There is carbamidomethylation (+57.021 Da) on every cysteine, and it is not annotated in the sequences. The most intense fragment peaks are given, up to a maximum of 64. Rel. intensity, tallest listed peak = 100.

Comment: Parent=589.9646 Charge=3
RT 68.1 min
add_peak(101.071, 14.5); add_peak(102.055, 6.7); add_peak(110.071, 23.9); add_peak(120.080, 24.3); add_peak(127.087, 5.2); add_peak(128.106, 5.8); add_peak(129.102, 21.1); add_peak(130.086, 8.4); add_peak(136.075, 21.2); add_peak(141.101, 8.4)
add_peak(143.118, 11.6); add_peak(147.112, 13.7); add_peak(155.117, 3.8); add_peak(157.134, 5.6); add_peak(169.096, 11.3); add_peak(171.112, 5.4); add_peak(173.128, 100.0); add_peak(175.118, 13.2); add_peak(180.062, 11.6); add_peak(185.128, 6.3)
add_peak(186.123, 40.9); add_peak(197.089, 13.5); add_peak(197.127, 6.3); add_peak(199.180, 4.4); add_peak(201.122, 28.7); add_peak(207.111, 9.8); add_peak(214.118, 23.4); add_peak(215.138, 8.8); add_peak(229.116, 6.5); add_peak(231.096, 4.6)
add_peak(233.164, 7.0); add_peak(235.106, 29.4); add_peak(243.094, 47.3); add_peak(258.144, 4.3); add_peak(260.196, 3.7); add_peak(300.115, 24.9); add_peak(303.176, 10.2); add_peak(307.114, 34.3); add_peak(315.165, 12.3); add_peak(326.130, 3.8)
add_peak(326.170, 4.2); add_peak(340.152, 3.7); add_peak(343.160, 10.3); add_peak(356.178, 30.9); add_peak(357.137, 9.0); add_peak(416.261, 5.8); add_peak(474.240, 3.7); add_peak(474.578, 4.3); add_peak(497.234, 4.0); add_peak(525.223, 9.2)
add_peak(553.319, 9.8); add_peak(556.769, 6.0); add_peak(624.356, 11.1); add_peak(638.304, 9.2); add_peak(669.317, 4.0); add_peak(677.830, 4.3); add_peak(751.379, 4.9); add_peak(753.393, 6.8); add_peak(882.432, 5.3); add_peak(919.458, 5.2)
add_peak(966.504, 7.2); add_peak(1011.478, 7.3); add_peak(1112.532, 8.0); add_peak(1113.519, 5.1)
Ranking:
1. TVNVELTEEQ(deam)AHIQR, probability 99%
PTMs: deamidation on Q10
Mass error: -4.5 ppm
Share of listed intensity explained: 35%
Bond coverage: 12 of 14
Precursor neutral mass: 1766.872 Da
Fragment matches: y1 +R = 175.118, y2 +Q = 303.176, y3 +I = 416.261, y4 +H = 553.319, y5 +A = 624.356, y6 +Q(deam) = 753.393, y7 +E = 882.432, y8 +E = 1011.478, y9 +T = 1112.532, y9^2 = 556.769, y11^2 +EL = 677.830, b2 +TV = 201.122, b3 +N = 315.165, y8-H2O^2 = 497.234, y11-NH3^2 = 669.317, a2 = 173.128, internal-NVE = 343.160, imm. Q = 101.071, imm. E = 102.055, imm. H = 110.071

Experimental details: The sample was digested using trypsin. Instrument: Q Exactive (fragmentation by HCD).